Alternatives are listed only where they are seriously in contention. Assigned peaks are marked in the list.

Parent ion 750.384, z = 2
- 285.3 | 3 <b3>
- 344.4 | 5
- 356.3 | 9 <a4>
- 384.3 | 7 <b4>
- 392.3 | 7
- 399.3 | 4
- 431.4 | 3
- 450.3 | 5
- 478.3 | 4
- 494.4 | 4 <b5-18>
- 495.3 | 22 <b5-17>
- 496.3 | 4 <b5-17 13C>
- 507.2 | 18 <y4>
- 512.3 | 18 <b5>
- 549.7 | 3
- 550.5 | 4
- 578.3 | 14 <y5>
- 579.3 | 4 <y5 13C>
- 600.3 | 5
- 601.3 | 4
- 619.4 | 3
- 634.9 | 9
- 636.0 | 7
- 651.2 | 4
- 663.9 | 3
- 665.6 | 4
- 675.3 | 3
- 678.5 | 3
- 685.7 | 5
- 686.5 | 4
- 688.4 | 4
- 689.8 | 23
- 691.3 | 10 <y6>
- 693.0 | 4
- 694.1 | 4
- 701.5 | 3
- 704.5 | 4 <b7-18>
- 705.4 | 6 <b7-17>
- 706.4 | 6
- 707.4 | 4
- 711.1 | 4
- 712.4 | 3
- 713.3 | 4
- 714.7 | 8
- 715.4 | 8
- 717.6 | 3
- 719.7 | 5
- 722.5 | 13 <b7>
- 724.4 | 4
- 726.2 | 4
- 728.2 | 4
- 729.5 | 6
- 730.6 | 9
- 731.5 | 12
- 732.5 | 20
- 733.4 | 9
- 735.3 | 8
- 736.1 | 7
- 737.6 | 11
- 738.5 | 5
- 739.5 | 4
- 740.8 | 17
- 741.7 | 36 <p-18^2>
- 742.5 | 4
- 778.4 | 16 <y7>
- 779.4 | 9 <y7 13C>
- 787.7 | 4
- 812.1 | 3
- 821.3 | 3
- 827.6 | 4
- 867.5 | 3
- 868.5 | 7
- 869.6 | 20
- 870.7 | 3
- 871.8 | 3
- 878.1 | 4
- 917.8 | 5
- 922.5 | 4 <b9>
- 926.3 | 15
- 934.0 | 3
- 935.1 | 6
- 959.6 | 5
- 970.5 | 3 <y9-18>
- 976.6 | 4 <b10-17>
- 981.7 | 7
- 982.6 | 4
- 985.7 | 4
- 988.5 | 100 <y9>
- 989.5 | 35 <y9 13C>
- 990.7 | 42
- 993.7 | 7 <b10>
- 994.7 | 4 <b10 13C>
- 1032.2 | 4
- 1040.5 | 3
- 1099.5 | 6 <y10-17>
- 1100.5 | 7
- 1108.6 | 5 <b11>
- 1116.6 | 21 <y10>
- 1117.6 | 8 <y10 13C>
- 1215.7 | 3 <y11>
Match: IGNVQPISLAN[+0.9840]GC[+57.0215]R, probability 99%
Chemical formula: C62H106N20O21S | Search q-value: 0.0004 | Precursor neutral mass: 1498.753 Da

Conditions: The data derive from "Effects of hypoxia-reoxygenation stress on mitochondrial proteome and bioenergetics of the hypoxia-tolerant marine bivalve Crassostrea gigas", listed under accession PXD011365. The sample under study is from Magallana gigas. Sample conditions: material: gill mitochondria; extract: phosphoprotein-enriched mitochondrial proteins. The digestion used trypsin. Fragment masses are of low resolution, good to about 0.5 m/z.